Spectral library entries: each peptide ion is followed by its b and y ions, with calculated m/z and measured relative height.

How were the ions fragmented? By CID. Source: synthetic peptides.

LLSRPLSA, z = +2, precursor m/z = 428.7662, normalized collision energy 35
177.087 <5> [y2],
227.175 <34> [b2],
314.207 <2> [b3],
340.726 <3> [b6²⁺],
372.224 <3> [y7²⁺],
384.242 <22> [b7²⁺],
387.224 <7> [y4],
470.309 <8> [b4],
543.325 <2> [y5],
630.357 <100> [y6],
680.445 <9> [b6],
743.441 <5> [y7],
767.477 <3> [b7]

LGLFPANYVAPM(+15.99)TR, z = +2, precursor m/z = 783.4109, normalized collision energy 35
284.197 <7> [b3],
431.265 <8> [b4],
520.255 <35> [y4],
528.318 <3> [b5],
568.282 <36> [y10²⁺],
591.292 <33> [y5],
599.355 <4> [b6],
641.816 <32> [y11²⁺],
690.360 <25> [y6],
698.358 <2> [y12²⁺],
713.398 <3> [b7],
853.424 <12> [y7],
876.461 <4> [b8],
967.467 <9> [y8],
975.530 <10> [b9],
1038.504 <6> [y9],
1046.567 <15> [b10],
1135.556 <100> [y10],
1282.625 <3> [y11]

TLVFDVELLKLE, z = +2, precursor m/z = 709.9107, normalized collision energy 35
215.139 <2> [b2],
261.145 <61> [y2],
389.239 <99> [y3],
502.324 <29> [y4],
576.303 <7> [b5],
579.842 <30> [b10²⁺],
602.845 <8> [y10²⁺],
615.408 <11> [y5],
636.384 <38> [b11²⁺],
675.371 <16> [b6],
744.450 <25> [y6],
804.414 <5> [b7],
843.519 <3> [y7],
917.498 <33> [b8],
958.546 <12> [y8],
1030.582 <100> [b9],
1105.614 <20> [y9],
1158.677 <91> [b10],
1204.682 <7> [y10],
1271.761 <33> [b11]

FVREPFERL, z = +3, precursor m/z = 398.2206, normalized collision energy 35
247.144 <6> [b2],
266.648 <3> [b4²⁺],
288.203 <2> [y2],
315.174 <4> [b5²⁺],
331.187 <10> [y5²⁺],
388.708 <7> [b6²⁺],
417.246 <21> [y3],
473.759 <100> [y7²⁺],
523.293 <43> [y8²⁺],
531.280 <1> [b8²⁺],
532.288 <7> [b4],
564.314 <7> [y4],
629.341 <2> [b5],
661.367 <3> [y5]

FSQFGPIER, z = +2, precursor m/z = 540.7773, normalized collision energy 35
175.119 <4> [y1],
235.108 <8> [b2],
286.164 <4> [y5²⁺],
304.162 <12> [y2],
363.166 <17> [b3],
417.246 <2> [y3],
423.727 <52> [y7²⁺],
467.243 <11> [y8²⁺],
510.235 <42> [b4],
514.298 <44> [y4],
567.256 <15> [b5],
571.320 <100> [y5],
718.388 <83> [y6],
777.393 <3> [b7],
846.447 <18> [y7],
906.436 <3> [b8],
933.479 <5> [y8]